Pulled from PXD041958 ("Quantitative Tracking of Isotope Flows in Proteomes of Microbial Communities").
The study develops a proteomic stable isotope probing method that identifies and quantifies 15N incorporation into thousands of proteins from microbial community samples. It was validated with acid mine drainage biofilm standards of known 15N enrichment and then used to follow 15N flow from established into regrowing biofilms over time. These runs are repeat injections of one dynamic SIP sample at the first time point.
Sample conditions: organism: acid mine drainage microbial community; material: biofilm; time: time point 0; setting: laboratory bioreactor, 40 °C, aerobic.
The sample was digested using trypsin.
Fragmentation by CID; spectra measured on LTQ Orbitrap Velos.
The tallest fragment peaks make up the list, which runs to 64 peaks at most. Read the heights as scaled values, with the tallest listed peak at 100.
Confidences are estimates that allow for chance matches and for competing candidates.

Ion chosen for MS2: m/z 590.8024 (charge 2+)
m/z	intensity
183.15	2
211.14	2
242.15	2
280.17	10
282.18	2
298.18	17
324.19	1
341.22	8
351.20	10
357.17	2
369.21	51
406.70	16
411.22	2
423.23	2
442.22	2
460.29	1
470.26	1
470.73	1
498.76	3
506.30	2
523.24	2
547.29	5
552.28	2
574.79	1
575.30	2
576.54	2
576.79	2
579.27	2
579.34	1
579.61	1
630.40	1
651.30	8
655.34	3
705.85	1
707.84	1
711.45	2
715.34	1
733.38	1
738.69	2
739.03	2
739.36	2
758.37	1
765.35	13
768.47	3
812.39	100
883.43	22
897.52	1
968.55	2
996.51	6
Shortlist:
1. SPLAPYEFTR, very strong
Mods: none | Molecular formula: C55H81N13O16 | Error: -1.8 ppm
Annotation: int PL-CO (183.15), int PL (211.14), b3-H2O (280.17), int PLA (282.18), b3 (298.18), a4 (341.22), b4-H2O (351.20), b4 (369.21), y6++ (406.70), y3 (423.23), y7++ (442.22), y8++ (498.76), y9++ (547.29), y4 (552.28), y5 (715.34), b7 (758.37), y6 (812.39), y7 (883.43), y8 (996.51)